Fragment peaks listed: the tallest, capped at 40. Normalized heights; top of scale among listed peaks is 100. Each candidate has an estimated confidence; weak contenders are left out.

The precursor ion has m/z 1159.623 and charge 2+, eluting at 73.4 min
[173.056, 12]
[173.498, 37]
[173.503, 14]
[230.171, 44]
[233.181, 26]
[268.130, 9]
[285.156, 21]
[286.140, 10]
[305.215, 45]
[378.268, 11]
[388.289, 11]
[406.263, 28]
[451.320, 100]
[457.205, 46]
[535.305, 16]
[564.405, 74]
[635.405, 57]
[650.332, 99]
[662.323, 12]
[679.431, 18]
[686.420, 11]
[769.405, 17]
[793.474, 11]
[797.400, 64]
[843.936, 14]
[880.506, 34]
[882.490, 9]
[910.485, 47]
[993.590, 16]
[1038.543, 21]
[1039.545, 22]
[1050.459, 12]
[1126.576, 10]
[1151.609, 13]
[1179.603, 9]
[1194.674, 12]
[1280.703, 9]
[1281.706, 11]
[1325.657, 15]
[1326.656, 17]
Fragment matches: 451.320: y1 +K(+304.21), 564.405: y2 +L, 679.431: y3 +D, 793.474: y4 +N, 880.506: y5 +S, 993.590: y6 +I, 1280.703: y9 +SAE, 406.263: b1 +(+304.21)-T, 535.305: b2 +E, 650.332: b3 +D, 797.400: b4 +F, 910.485: b5 +I, 1038.543: b6 +Q, 1325.657: b9 +SAE, 378.268: a1, 769.405: a4, 882.490: a5, 305.215: tag ion, 1039.545: b6 isotope, 1281.706: y9 isotope, 1326.656: b9 isotope
Sequence: (+304.21)-TEDFIQSAEISNDLK(+304.21) (prob. 99%)
Bond coverage: 12 of 14
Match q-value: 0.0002
Protein match: Ataxin-1 (Atxn1, Q63540)
Location: 569-583
Taxon: Rattus norvegicus
Measured neutral mass: 2317.231 Da
Residues the ladder does not order: S7-E9

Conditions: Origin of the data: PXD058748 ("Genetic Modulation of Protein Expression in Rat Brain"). organism=Rattus norvegicus. The peptides come from proteins digested with trypsin. Instrument and fragmentation method: Orbitrap Fusion, HCD.